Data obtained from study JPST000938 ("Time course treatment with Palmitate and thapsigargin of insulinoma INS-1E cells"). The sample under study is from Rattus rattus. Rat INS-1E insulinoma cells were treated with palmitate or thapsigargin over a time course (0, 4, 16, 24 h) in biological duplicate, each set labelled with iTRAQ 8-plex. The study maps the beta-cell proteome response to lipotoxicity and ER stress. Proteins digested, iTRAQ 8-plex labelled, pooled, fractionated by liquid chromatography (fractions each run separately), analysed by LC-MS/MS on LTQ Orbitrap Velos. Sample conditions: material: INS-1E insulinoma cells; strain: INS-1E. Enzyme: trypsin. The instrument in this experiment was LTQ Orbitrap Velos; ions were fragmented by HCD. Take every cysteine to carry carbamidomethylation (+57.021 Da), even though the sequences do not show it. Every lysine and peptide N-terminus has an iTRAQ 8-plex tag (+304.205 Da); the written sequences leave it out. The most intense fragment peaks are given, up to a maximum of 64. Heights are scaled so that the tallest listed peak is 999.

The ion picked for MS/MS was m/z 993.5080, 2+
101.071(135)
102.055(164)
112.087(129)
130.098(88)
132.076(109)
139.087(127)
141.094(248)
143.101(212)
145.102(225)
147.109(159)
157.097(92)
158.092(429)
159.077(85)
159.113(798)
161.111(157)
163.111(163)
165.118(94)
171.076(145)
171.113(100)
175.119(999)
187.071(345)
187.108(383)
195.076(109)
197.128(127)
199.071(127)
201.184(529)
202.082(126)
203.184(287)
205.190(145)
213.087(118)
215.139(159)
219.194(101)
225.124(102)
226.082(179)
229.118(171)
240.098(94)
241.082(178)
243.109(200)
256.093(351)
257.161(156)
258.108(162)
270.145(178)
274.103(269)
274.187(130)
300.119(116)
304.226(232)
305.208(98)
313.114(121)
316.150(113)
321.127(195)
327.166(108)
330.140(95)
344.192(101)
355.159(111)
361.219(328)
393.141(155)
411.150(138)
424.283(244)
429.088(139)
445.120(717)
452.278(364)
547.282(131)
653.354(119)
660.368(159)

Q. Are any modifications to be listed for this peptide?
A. No.

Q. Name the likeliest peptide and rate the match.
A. FSNQETSVEIGESVR (99%)

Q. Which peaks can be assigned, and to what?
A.
immonium Q: 101.071
immonium E: 102.055
immonium R-NH3: 112.087
y1-NH3: 158.092
y1: 175.119
GES-H2O internal: 256.093
y2-NH3: 257.161
GES internal: 274.103
y2: 274.187
whole tag: 305.208
SVE internal: 316.150
SNQ internal: 330.140
y3-NH3: 344.192
y3: 361.219
a1: 424.283
b1: 452.278
y5: 547.282
b3: 653.354
y6: 660.368

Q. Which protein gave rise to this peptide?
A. Ribose-phosphate pyrophosphokinase 2 (Prps2, P09330, Rattus norvegicus), residues 35 to 49.

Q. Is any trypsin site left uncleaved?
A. Missed cleavages: none.

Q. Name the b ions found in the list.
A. b1 and b3.

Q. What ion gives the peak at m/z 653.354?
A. The peak at m/z 653.354 is assigned to b3, which represents the first 3 residues (FSN), charge 1+.